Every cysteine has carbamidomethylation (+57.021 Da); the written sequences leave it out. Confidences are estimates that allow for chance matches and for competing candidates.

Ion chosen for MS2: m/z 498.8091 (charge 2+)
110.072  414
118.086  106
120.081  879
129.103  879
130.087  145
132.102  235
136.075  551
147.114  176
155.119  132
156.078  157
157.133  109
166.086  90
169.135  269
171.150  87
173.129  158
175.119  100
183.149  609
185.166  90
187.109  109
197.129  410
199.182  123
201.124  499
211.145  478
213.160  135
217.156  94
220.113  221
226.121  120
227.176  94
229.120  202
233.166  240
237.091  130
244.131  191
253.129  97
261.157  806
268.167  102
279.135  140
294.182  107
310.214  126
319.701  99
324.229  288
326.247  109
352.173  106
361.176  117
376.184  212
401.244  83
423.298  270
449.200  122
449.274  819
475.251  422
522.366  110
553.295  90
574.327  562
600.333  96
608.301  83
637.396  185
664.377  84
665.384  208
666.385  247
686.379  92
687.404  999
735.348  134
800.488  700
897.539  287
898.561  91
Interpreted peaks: 147.114 [y1 +K] | 261.157 [y2 +N] | 376.184 [y3 +D] | 475.251 [y4 +V] | 574.327 [y5 +V] | 687.404 [y6 +L] | 800.488 [y7 +L] | 897.539 [y8 +P] | 449.274 [y8++] | 197.129 [b2 +VP] | 310.214 [b3 +L] | 423.298 [b4 +L] | 522.366 [b5 +V] | 129.103 [y1-H2O] | 130.087 [y1-NH3] | 244.131 [y2-NH3] | 169.135 [a2] | 183.149 [PL-CO internal] | 185.166 [LV-CO internal] | 199.182 [LL-CO internal] | 211.145 [PL internal] | 213.160 [LV internal] | 227.176 [LL internal] | 324.229 [PLL internal] | 326.247 [LLV internal] | 637.396 [PLLVVD internal]
Ranking: {"VPLLVVDNK": "very strong"}
PTMs: none; Explained intensity: 59%; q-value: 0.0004; From protein: Coatomer subunit alpha (copa, Q6DRK5); Location: 1036-1044; Peptide ends: one end was not made by the enzyme; Order not fixed by the main ion series: none

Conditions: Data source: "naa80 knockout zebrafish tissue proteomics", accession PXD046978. Sample: Danio rerio. Enzyme: trypsin. Fragmentation was carried out by HCD, with Orbitrap Exploris 480 as the instrument.